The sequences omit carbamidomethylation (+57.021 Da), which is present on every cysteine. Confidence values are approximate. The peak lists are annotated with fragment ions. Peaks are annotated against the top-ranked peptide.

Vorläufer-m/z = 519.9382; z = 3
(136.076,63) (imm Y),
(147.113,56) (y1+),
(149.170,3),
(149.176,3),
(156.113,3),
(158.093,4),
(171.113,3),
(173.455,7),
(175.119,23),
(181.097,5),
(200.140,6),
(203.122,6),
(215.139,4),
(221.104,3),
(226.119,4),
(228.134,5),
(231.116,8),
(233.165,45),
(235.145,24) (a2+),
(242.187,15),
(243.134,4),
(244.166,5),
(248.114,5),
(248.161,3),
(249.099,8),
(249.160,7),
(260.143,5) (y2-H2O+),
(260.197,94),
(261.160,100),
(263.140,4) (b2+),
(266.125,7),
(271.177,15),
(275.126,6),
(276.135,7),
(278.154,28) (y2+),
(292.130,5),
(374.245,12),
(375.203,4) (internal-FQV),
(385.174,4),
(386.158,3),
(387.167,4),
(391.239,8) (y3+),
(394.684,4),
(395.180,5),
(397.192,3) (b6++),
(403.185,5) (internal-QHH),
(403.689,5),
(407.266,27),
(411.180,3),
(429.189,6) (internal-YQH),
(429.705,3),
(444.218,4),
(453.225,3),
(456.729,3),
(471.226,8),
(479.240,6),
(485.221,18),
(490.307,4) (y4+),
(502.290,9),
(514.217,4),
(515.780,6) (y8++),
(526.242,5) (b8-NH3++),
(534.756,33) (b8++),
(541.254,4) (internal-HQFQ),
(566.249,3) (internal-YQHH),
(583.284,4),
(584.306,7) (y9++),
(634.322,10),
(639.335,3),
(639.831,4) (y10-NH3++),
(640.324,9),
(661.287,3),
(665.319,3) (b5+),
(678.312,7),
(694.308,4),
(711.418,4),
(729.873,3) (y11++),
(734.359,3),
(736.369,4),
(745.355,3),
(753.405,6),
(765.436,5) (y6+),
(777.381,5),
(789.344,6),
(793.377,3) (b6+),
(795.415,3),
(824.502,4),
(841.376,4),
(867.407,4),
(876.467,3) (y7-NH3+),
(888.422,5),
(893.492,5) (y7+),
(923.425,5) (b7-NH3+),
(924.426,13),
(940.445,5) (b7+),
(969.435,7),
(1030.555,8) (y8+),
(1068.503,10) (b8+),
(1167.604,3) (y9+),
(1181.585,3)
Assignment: VYQHHQFQVIMK
How sure: 0.99
Mods: none; Precursor mass error: +0.4 ppm; Explained intensity: 33%; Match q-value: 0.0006; From protein: Glycine--tRNA ligase alpha subunit (glyQ, Q8RH45); Location: 71-82; Protein's organism: Fusobacterium nucleatum; Observed mass: 1556.793 Da; Stretches of unproven order: none

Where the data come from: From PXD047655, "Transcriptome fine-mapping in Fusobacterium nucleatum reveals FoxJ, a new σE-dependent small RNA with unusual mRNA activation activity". In terms of species, the sample is from Fusobacterium nucleatum subsp. nucleatum ATCC 23726. Experimental condition: strain: ATCC 23726; material: cells; genome: NZ_CP028109.1. The peptides result from digestion with trypsin. MS instrument: Orbitrap Fusion | fragmentation: HCD.